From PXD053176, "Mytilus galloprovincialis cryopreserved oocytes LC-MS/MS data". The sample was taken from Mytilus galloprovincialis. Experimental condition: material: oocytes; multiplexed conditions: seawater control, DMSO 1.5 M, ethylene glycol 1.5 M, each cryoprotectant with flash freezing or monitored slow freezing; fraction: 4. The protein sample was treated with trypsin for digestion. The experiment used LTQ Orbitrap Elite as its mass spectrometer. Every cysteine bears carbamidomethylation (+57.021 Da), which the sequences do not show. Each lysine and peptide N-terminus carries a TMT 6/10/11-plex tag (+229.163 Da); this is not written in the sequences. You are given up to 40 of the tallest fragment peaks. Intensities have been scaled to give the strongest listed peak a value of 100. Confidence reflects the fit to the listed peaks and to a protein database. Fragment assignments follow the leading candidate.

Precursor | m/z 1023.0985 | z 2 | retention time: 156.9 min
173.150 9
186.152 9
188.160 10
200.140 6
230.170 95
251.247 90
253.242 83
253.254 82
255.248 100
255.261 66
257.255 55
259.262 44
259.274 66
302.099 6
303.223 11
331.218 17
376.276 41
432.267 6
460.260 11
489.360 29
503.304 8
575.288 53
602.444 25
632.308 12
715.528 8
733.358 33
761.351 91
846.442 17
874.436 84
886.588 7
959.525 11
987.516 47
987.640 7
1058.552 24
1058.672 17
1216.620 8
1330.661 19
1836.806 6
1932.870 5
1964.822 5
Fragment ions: y1 376.28, y2 489.36, y3 602.44, y4 715.53, y6 886.59, y7 987.64, y8 1058.67, b1 331.22, b2 460.26, b3 575.29, b4 632.31, b5 761.35, b6 874.44, b7 987.52, b8 1058.55, b10 1216.62, b11 1330.66, a1 303.22, a2 432.27, a5 733.36, a6 846.44, a7 959.53, internal-EN(deam)G 302.10, tag ion 230.17
Assignment: TEN(deam)GELIATGNLLLK
Estimated confidence: 99%
Alternative assignments: none close
Molecular formula: C85[13C]8H159N19[15N]2O29 | Theoretical neutral mass: 2044.1822 Da | Explained intensity: 51% | Backbone bonds with an ion: 14 of 14 | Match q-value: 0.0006 | Neutral mass: 2044.182 Da | Order not shown by the fragments: none